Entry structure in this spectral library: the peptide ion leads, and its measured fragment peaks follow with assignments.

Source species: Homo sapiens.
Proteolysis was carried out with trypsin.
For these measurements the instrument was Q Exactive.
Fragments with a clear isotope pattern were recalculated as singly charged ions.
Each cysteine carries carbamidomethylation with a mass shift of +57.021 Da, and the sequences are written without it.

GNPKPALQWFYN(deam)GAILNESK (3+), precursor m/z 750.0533
> m/z 155.070 I 37
> m/z 159.091 I 100 [imm. W]
> m/z 159.611 I 9
> m/z 169.097 I 8 [int PA]
> m/z 170.061 I 5
> m/z 172.071 I 8 [b2]
> m/z 175.119 I 7
> m/z 185.128 I 8 [int AL]
> m/z 187.144 I 8
> m/z 197.263 I 4
> m/z 207.113 I 7
> m/z 217.098 I 10
> m/z 219.113 I 8
> m/z 226.154 I 37 [int PK]
> m/z 234.145 I 10 [y2]
> m/z 235.108 I 8
> m/z 242.150 I 11 [int LQ]
> m/z 244.093 I 5 [int NE]
> m/z 244.165 I 26
> m/z 270.897 I 5
> m/z 283.144 I 9
> m/z 288.134 I 28
> m/z 290.150 I 11
> m/z 334.141 I 7
> m/z 362.099 I 11
> m/z 388.709 I 5
> m/z 405.179 I 16
> m/z 410.240 I 8 [int PALQ]
> m/z 431.160 I 5
> m/z 456.184 I 5
> m/z 477.229 I 29 [y4]
> m/z 520.201 I 7
> m/z 590.313 I 39 [y5]
> m/z 635.386 I 22 [int PKPALQ]
> m/z 638.473 I 6
> m/z 703.400 I 10 [y6]
> m/z 806.449 I 39 [b8]
> m/z 821.463 I 8
> m/z 831.457 I 18 [y8]
> m/z 946.482 I 39 [y9]
> m/z 992.541 I 11 [b9]
> m/z 1091.536 I 7 [y10-H2O]
> m/z 1109.547 I 34 [y10]
> m/z 1230.551 I 7
> m/z 1256.621 I 6 [y11]
> m/z 1490.019 I 6
Assignment confidence: very strong